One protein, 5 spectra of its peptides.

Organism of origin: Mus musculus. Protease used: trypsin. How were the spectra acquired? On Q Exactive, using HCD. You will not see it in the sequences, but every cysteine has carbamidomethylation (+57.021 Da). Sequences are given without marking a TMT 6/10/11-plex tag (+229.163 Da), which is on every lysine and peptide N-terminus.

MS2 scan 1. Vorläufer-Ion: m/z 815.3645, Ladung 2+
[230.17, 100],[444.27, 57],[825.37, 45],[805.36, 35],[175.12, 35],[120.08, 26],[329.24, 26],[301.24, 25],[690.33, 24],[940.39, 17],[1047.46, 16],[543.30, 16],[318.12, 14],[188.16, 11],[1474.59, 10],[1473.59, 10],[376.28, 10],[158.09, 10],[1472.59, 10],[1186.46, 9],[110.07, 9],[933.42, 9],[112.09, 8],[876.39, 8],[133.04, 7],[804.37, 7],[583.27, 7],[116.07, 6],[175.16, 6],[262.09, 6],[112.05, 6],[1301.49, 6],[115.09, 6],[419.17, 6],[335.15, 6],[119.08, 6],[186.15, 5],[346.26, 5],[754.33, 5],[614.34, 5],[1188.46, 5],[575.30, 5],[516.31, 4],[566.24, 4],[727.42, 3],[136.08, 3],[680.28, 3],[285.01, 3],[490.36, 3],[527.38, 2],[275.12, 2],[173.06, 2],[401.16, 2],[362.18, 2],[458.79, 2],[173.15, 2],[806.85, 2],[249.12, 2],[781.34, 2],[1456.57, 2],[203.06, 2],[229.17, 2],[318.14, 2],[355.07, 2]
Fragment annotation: 230.17 -> tag ion, 444.27 -> b2, 825.37 -> y7, 805.36 -> b5, 175.12 -> y1, 120.08 -> imm(F), 329.24 -> b1, 301.24 -> a1, 690.33 -> b4, 940.39 -> y8, 1047.46 -> b8, 318.12 -> y2-NH3, 158.09 -> y1-NH3, 1186.46 -> y10, 933.42 -> b7, 112.09 -> imm(R-NH3), 876.39 -> b6, 133.04 -> imm(C(cam)), 583.27 -> y4, 262.09 -> int(TC), 1301.49 -> y11, 419.17 -> y3-NH3, 335.15 -> y2, 754.33 -> y6, 575.30 -> b3, 566.24 -> y4-NH3, 680.28 -> y5-NH3, 806.85 -> precursor-NH3(2+), 249.12 -> int(FT)
Peptide call: VDMN(deam)DAGNFTCR
Posterior probability: 99%

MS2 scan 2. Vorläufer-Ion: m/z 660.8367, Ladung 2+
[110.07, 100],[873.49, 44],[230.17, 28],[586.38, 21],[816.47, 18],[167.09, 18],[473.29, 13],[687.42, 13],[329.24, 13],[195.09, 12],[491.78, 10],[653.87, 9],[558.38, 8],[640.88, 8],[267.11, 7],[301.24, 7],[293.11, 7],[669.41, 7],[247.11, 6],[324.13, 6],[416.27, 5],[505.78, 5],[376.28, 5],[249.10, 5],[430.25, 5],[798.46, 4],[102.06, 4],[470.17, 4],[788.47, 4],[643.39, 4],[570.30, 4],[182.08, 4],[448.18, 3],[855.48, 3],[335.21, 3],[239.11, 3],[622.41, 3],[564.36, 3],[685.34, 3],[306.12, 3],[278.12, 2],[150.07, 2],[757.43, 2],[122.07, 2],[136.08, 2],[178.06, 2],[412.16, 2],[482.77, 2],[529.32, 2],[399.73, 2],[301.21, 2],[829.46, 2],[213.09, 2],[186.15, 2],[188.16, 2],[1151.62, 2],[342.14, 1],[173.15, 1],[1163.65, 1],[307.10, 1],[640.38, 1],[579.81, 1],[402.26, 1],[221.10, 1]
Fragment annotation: 110.07 -> imm(H), 873.49 -> b7, 230.17 -> tag ion, 586.38 -> b4, 816.47 -> b6, 167.09 -> int(GH-CO), 473.29 -> b3, 687.42 -> b5, 329.24 -> b1, 195.09 -> int(GH), 558.38 -> a4, 267.11 -> int(HE), 301.24 -> a1, 293.11 -> y2-H2O, 669.41 -> b5-H2O, 324.13 -> int(EGH), 416.27 -> b2, 505.78 -> b8(2+), 249.10 -> int(HE-H2O), 798.46 -> b6-H2O, 102.06 -> imm(E), 788.47 -> a6, 570.30 -> b9(2+), 182.08 -> y1, 448.18 -> y3, 855.48 -> b7-H2O, 239.11 -> int(HE-CO), 306.12 -> int(EGH-H2O), 136.08 -> imm(Y)
Peptide call: VSGLTEGHEY
Posterior probability: 99%

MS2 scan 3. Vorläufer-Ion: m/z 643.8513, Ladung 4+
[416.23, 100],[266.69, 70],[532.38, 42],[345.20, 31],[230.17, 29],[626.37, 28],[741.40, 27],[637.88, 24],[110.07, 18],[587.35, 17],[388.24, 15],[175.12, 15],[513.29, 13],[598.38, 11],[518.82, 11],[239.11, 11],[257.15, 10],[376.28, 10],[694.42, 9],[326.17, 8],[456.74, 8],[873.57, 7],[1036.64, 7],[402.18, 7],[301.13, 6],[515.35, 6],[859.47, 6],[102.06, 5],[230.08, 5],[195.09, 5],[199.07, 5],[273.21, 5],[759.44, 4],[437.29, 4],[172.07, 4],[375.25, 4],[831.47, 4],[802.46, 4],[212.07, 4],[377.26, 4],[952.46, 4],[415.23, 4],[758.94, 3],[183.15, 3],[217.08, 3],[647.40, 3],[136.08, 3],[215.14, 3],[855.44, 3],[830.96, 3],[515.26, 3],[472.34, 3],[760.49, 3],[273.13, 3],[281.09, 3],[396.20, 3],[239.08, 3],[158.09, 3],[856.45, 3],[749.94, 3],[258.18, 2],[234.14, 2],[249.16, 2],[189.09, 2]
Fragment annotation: 416.23 -> b2, 266.69 -> y2(2+), 532.38 -> y2, 345.20 -> b1, 230.17 -> tag ion, 626.37 -> b4, 741.40 -> b5, 637.88 -> y8(2+), 110.07 -> imm(H), 587.35 -> y7(2+), 388.24 -> a2, 175.12 -> y1, 513.29 -> b3, 598.38 -> a4, 518.82 -> y6(2+), 239.11 -> int(TH), 694.42 -> y9(2+), 326.17 -> int(PLD), 873.57 -> y5, 1036.64 -> y6, 402.18 -> int(THY), 301.13 -> int(HY), 515.35 -> y2-NH3, 859.47 -> y13(2+), 102.06 -> imm(E), 230.08 -> int(DN), 199.07 -> int(SE-H2O), 759.44 -> y10(2+)+i, 437.29 -> y5(2+), 172.07 -> int(NG), 831.47 -> y12(2+)+i, 802.46 -> y11(2+), 952.46 -> b8-NH3, 758.94 -> y10(2+), 217.08 -> int(SE), 647.40 -> y3, 136.08 -> imm(Y), 215.14 -> int(IT), 855.44 -> b6, 830.96 -> y12(2+), 515.26 -> int(ITHY), 760.49 -> y4, 273.13 -> int(HY-CO), 158.09 -> y1-NH3, 749.94 -> y10-H2O(2+), 258.18 -> y2-NH3(2+), 189.09 -> int(SE-CO)
Peptide call: DAPLDNGGSEITHYIIDKR
Posterior probability: 99%

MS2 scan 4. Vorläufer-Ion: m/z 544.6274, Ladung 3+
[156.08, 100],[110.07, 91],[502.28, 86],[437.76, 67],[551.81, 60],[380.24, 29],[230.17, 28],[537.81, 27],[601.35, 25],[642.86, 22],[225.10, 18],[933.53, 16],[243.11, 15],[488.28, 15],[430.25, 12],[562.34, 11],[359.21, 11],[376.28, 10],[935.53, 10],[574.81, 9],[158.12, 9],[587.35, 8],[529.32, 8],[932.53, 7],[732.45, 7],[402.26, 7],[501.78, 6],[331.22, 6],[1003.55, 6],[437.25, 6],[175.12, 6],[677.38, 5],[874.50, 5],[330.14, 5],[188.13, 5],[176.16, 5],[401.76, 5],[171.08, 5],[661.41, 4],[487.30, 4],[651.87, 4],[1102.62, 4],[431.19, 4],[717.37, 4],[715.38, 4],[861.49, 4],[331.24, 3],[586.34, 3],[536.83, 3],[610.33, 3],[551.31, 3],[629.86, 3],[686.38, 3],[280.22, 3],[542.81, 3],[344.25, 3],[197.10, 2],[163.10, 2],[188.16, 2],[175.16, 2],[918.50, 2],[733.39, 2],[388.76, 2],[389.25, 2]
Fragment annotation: 156.08 -> y1, 110.07 -> imm(H), 502.28 -> b5(2+), 437.76 -> b4(2+), 551.81 -> b6(2+), 380.24 -> b3(2+), 230.17 -> tag ion, 601.35 -> b7(2+), 642.86 -> b8-H2O(2+), 225.10 -> y2-H2O, 243.11 -> y2, 1003.55 -> b5, 874.50 -> b4, 330.14 -> y3, 651.87 -> b8(2+), 1102.62 -> b6, 431.19 -> y4, 686.38 -> b9-H2O(2+), 542.81 -> b6-H2O(2+)
Peptide call: KGDDEVVTSSH
Posterior probability: 99%

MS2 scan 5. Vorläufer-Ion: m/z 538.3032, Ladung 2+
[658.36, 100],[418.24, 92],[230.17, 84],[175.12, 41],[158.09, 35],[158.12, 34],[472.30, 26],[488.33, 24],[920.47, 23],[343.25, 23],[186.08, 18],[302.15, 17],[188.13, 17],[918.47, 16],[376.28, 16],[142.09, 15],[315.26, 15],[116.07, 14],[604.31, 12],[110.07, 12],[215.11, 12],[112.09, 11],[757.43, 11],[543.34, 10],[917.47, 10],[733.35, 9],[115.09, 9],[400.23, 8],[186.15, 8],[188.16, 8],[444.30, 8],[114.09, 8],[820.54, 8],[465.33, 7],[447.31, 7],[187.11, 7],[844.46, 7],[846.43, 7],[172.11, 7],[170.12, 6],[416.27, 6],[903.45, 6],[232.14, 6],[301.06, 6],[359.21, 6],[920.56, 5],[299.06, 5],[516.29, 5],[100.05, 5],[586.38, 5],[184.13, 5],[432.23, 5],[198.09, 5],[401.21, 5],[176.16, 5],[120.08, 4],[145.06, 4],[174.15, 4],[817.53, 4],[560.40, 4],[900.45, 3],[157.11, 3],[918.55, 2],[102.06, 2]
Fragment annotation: 658.36 -> b4, 418.24 -> y4, 230.17 -> tag ion, 175.12 -> y1, 158.09 -> y1-NH3, 472.30 -> b2, 343.25 -> b1, 302.15 -> y3-NH3, 315.26 -> a1, 604.31 -> y6, 215.11 -> y2-NH3, 112.09 -> imm(R-NH3), 757.43 -> b5, 543.34 -> b3, 733.35 -> y7, 400.23 -> y4-H2O, 444.30 -> a2, 187.11 -> int(VS), 844.46 -> b6, 232.14 -> y2, 401.21 -> y4-NH3, 145.06 -> int(SG), 157.11 -> y1-H2O, 102.06 -> imm(E)
Peptide call: LEADVSGR
Posterior probability: 99%

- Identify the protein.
  Titin (Ttn, A2ASS6).